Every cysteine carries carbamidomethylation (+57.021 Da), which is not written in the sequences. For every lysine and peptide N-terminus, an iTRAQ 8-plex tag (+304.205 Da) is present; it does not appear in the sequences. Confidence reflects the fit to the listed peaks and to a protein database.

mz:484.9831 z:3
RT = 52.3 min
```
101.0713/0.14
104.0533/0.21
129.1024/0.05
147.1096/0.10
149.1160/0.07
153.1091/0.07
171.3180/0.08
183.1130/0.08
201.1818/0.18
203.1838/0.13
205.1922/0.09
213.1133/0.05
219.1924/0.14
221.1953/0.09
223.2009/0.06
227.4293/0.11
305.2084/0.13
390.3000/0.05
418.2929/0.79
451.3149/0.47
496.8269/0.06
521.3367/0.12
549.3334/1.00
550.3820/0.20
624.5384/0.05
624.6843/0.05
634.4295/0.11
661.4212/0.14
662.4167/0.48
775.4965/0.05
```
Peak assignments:
* 451.3149 = y1
* 550.3820 = y2
* 418.2929 = b1
* 549.3334 = b2
* 662.4167 = b3
* 775.4965 = b4
* 390.3000 = a1
* 521.3367 = a2
* 101.0713 = Imm-Q
* 104.0533 = Imm-M
* 305.2084 = tag ion
ID: LMLLQVK
How sure: secure, 99%
Could also be: n/a
Modified residues: only the fixed ones
Elemental formula: C53[13C]14H121N15[15N]2O15S
Theoretical neutral mass: 1451.9359 Da
Intensity explained: 68%
Bonds covered: 6 of 6
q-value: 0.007
Neutral mass: 1451.927 Da

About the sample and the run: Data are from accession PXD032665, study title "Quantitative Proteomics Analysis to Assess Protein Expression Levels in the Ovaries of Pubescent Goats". Material from Capra hircus was analysed. The sample: strain: Anhui white goat; material: ovary; itraq mix: prepubertal and pubertal ovaries. Protein digestion was performed with trypsin. The instrument was Q Exactive HF.